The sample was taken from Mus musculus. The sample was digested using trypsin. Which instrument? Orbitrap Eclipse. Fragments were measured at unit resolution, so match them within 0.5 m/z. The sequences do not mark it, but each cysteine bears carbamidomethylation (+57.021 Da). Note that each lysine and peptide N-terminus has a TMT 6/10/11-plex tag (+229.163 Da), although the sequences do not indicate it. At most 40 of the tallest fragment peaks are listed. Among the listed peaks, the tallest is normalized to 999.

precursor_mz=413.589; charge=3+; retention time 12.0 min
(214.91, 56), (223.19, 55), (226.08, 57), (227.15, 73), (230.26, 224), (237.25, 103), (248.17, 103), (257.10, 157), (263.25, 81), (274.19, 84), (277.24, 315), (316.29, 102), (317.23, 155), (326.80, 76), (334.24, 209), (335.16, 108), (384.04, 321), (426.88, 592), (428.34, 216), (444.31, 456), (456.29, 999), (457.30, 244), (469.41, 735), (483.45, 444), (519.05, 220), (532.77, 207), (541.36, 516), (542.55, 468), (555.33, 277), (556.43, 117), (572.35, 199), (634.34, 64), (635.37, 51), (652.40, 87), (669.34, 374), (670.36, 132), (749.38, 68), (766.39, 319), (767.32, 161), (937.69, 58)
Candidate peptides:
  SRPPQGLVR | 99%
Modified residues: only the fixed ones
Chemical formula: C51[13C]4H96N17[15N]O14
Intensity explained: 61%
Bond coverage: 8 of 8
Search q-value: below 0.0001
Protein match: Mannosyl-oligosaccharide glucosidase (Mogs, Q80UM7)
Position in protein: 663-671
Peak annotations: 456.29 b2-NH3; 426.88 b6++; 444.31 y4; 483.45 b7++; 669.34 y6; 384.04 y7++; 766.39 y7; 555.33 y5-NH3; 457.30 b2-NH3 iso1; 334.24 b4++; 532.77 b8++; 572.35 y5; 767.32 y7 iso1; 257.10 y2-NH3; 317.23 b1; 670.36 y6 iso1; 556.43 y5-NH3 iso1; 237.25 b2++; 652.40 y6-NH3; 274.19 y2; 749.38 y7-NH3